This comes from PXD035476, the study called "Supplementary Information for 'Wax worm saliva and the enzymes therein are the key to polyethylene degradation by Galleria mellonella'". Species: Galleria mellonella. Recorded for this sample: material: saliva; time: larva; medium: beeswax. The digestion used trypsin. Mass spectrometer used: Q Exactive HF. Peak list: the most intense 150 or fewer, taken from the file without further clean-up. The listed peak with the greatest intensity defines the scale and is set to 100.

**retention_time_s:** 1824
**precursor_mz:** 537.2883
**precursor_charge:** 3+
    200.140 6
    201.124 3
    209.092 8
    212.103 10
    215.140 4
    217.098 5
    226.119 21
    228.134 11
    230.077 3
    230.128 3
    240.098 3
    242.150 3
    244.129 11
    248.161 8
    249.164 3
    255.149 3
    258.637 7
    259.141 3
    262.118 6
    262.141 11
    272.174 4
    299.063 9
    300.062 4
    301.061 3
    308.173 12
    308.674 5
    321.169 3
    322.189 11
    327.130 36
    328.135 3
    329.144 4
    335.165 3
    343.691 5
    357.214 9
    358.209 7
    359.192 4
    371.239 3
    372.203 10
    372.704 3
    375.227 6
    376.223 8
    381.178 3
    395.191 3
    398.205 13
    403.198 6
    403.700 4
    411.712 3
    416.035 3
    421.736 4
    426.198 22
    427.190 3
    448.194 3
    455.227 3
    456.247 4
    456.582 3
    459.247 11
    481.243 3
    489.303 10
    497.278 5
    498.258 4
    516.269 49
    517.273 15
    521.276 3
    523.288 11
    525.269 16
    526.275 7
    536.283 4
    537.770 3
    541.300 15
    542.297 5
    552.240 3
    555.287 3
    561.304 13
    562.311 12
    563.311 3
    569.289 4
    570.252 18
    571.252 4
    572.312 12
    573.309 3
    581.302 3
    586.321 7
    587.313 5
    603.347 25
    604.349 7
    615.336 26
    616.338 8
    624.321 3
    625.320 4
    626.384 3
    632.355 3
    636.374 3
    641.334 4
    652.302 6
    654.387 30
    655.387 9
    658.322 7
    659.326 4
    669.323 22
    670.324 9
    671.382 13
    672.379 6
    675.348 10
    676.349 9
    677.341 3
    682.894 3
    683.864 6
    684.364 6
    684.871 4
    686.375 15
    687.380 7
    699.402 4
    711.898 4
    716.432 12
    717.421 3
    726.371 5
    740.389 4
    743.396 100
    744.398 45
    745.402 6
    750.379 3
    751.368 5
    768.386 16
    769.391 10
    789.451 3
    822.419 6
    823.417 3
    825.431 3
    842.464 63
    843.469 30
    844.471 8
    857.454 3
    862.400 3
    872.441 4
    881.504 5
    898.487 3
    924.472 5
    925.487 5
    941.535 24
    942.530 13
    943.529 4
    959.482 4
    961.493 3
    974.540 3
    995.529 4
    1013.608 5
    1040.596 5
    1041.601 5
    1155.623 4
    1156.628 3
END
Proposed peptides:
#1 N(+0.98)KPNDVVVGAVGHFR (good, 95%)
Modified residues: deamidation on N1
Formula: C71H112N22O21
Calculated mass: 1608.8372 Da
Mass error: +3.6 ppm
Share of listed intensity explained: 62%
Neutral mass: 1608.843 Da
Order not fixed by the main ion series: N1-K2, P3-N4, F14-R15
Marked peaks:
int(PN)	212.103
b2-18	226.119
int(VGA)	228.134
int(ND)	230.077
y3^2	230.128
b2	244.129
y4^2	258.637
y4^2 13C	259.141
y5^2	308.173
y5^2 13C	308.674
y2	322.189
int(PND)	327.130
int(PND) 13C	328.135
int(NDV)	329.144
b6^2	335.165
y6^2	343.691
y7^2	372.203
y7^2 13C	372.704
y8^2	421.736
int(PNDV)	426.198
b4	455.227
y13^3	456.247
y13^3 13C	456.582
y3	459.247
b10^2	498.258
y4	516.269
y4 13C	517.273
int(PNDVV)	525.269
int(PNDVV) 13C	526.275
b5-18	552.240
b5	570.252
b5 13C	571.252
y5	615.336
y5 13C	616.338
b6-17	652.302
b6	669.323
b6 13C	670.324
y13-17^2	675.348
y13^2	683.864
y13^2 13C	684.364
y13^2 13C2	684.871
y6	686.375
y6 13C	687.380
y7-17	726.371
y7	743.396
y7 13C	744.398
y7 13C2	745.402
b7-18	750.379
b7-17	751.368
b7	768.386
b7 13C	769.391
y8-17	825.431
y8	842.464
y8 13C	843.469
y8 13C2	844.471
b9	924.472
y9	941.535
y9 13C	942.530
y9 13C2	943.529
b10	995.529
y10	1040.596
y10 13C	1041.601
y11	1155.623
y11 13C	1156.628